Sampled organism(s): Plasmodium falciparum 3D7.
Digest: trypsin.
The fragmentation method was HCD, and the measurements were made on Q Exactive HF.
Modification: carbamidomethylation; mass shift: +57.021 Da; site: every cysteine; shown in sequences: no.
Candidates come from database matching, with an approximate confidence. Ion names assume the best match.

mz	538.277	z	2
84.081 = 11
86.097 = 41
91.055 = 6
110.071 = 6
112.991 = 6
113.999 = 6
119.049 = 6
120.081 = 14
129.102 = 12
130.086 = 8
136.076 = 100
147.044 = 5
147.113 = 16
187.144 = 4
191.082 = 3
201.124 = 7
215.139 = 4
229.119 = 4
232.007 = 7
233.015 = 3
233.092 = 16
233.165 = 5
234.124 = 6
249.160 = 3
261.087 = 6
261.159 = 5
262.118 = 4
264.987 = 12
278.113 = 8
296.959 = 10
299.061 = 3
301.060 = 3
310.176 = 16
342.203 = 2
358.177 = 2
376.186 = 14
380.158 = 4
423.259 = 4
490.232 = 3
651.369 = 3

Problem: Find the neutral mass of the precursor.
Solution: The neutral mass is 1074.539 Da, from (m/z − 1.00728) × 2.

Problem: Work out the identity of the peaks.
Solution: 147.113 (y1 +K); 310.176 (y2 +Y); 423.259 (y3 +I); 651.369 (y5 +LD); 278.113 (b2 +YN); 129.102 (y1-H2O); 130.086 (y1-NH3); 261.087 (b2-NH3); 201.124 (internal LD-CO); 229.119 (internal LD); 233.165 (internal FL-CO); 234.124 (internal NF-CO); 261.159 (internal FL); 262.118 (internal NF); 342.203 (internal LDI); 376.186 (internal FLD); 490.232 (internal NFLD); 84.081 (immonium K-NH3); 86.097 (immonium L/I); 120.081 (immonium F); 136.076 (immonium Y)

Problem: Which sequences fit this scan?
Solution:
1. YNFLDIYK (99%)